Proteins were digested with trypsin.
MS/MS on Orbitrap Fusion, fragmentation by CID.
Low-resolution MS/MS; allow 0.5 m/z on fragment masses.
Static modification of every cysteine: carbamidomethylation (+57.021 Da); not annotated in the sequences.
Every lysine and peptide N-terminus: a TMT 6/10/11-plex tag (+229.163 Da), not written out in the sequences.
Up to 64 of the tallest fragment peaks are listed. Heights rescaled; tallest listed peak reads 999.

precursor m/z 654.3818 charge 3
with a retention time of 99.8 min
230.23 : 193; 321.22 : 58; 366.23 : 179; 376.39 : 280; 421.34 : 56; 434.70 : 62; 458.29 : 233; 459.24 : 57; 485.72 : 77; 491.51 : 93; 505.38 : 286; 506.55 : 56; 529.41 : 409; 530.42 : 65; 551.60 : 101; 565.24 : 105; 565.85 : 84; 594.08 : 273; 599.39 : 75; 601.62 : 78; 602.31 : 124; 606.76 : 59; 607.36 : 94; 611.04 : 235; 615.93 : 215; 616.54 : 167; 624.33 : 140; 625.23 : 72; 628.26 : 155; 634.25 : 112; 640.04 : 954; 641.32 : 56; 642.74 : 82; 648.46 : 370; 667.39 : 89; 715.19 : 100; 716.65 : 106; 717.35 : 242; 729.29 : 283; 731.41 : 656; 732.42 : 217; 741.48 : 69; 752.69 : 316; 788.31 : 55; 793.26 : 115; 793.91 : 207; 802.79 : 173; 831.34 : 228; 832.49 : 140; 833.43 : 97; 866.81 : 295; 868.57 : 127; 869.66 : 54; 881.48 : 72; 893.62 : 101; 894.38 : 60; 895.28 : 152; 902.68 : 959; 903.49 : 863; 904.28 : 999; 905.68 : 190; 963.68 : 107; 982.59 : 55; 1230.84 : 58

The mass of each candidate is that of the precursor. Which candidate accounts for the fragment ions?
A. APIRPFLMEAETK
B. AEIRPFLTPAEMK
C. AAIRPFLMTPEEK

C, peptide AAIRPFLMTPEEK. Matched b and y fragment ions: 7 for A, 5 for B and 16 for C.

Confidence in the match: 0.99
Explained peaks: 731.41 (y4); 648.46 (precursor-H2O+++); 505.38 (y2); 729.29 (b11++); 376.39 (y1); 831.34 (y12++); 732.42 (y4 M+1); 615.93 (b9++); 793.91 (b12++); 366.23 (y4++); 634.25 (y3); 963.68 (y6); 565.24 (b8++); 321.22 (b4++); 1230.84 (b9); 641.32 (b4); 506.55 (y2 M+1)